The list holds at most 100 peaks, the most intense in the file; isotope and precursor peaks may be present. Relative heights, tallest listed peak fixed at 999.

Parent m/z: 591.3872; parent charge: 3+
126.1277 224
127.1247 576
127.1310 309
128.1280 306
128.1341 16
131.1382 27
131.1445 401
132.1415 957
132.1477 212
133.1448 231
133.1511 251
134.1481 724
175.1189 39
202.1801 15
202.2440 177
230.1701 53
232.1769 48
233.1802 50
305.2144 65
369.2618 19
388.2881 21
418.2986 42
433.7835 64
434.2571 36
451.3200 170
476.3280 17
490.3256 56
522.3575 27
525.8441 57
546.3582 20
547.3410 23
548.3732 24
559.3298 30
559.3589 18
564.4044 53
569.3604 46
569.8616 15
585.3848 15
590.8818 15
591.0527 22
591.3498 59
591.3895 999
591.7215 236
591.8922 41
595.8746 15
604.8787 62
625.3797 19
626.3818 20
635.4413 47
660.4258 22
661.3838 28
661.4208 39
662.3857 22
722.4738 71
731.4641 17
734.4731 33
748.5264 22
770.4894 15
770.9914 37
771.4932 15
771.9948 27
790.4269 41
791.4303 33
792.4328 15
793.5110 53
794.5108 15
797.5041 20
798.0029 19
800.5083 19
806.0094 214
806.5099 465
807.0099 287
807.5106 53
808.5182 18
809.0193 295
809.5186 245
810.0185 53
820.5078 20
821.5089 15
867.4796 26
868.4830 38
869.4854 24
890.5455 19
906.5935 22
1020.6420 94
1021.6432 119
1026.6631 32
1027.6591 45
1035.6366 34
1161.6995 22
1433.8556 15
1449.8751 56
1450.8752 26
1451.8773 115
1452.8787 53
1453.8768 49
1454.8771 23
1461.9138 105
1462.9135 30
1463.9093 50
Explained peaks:
451.32  y1 +K[+304.2071]
522.36  y2 +A
635.44  y3 +L
722.47  y4 +S
793.51  y5 +A
906.59  y6 +L
434.26  b1 +[+304.2071]-E
433.78  b2²⁺ +K[+304.2071]
490.33  b3²⁺ +L
525.84  b4²⁺ +A
569.36  b5²⁺ +S
661.42  b7²⁺ +LA
585.38  prec-H2O³⁺
591.39  prec³⁺
305.21  whole tag
126.13  reporter ion
127.12  reporter ion
127.13  reporter ion
128.13  reporter ion
128.13  reporter ion
131.14  reporter ion
131.14  reporter ion
132.14  reporter ion
132.15  reporter ion
133.14  reporter ion
133.15  reporter ion
134.15  reporter ion
569.86  b5²⁺+i
591.72  prec³⁺+i
794.51  y5+i
Putative peptide: [+304.2071]-EK[+304.2071]LASLAK[+304.2071] (95%)
Mods: a TMTpro tag on the N-terminus, a TMTpro tag on K2 and a TMTpro tag on K8; Molecular formula: C62[13C]21H145N13[15N]6O21; Monoisotopic mass: 1771.1389 Da; Error: +0.5 ppm; Share of listed intensity explained: 61%; Bonds covered: 7 of 7; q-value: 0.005; Protein match: Fanconi anemia group D2 protein homolog (Fancd2, Q80V62); Species: Mus musculus; Measured neutral mass: 1771.140 Da

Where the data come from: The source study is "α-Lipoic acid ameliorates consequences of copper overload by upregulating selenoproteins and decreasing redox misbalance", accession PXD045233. Sample: Mus musculus. Conditions of this sample: strain: 3T3-L1; material: preadipocytes; method: TMTpro labelling, no fractionation. The digestion used trypsin. Peptides were fragmented with HCD.